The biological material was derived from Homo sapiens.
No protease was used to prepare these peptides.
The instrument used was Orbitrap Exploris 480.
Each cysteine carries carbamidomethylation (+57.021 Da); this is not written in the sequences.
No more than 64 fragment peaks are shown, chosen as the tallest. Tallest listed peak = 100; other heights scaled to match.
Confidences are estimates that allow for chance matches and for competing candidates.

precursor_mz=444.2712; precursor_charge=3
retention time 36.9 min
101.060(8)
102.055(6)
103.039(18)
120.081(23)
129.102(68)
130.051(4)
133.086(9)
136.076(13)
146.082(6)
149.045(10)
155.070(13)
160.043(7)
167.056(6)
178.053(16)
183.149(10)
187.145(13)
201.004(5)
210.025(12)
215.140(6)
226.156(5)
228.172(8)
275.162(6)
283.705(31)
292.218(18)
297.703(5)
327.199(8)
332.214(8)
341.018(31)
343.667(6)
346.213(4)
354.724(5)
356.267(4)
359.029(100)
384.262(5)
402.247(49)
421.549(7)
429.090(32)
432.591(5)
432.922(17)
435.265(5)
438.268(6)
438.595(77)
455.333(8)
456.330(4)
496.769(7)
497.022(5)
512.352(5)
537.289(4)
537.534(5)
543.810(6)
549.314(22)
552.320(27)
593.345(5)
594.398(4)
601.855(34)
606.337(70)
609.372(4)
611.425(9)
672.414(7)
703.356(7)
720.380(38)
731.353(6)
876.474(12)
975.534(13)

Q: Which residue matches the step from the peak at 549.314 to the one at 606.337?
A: Measured gap 57.023 versus residue mass 57.021: a match to glycine (G).

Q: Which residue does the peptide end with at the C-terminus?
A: That is glycine (G).

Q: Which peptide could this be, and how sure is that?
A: KVKVGVNGFGRIG (secure)

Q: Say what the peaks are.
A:
| m/z | ion |
|---|---|
| 120.081 | imm F |
| 228.172 | b2 |
| 275.162 | y5++ |
| 297.703 | b6-NH3++ |
| 354.724 | b7-NH3++ |
| 356.267 | b3 |
| 384.262 | int(VKVG) |
| 402.247 | y4 |
| 438.268 | precursor-H2O+++ |
| 438.595 | precursor-NH3+++ |
| 455.333 | b4 |
| 512.352 | b5 |
| 543.810 | y11-NH3++ |
| 549.314 | y5 |
| 552.320 | y11++ |
| 593.345 | y12-NH3++ |
| 594.398 | b6-NH3 |
| 601.855 | y12++ |
| 606.337 | y6 |
| 611.425 | b6 |
| 703.356 | y7-NH3 |
| 720.380 | y7 |
| 876.474 | y9 |
| 975.534 | y10 |

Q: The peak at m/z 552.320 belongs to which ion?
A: The peak at m/z 552.320 is assigned to y11++, which represents the last 11 residues (KVGVNGFGRIG), charge 2+.

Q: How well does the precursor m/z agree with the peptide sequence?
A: By calculation the m/z is 444.2700, which means an error of +2.8 ppm.

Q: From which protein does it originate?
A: Glyceraldehyde-3-phosphate dehydrogenase (GAPDH, P04406), residues 3 to 15.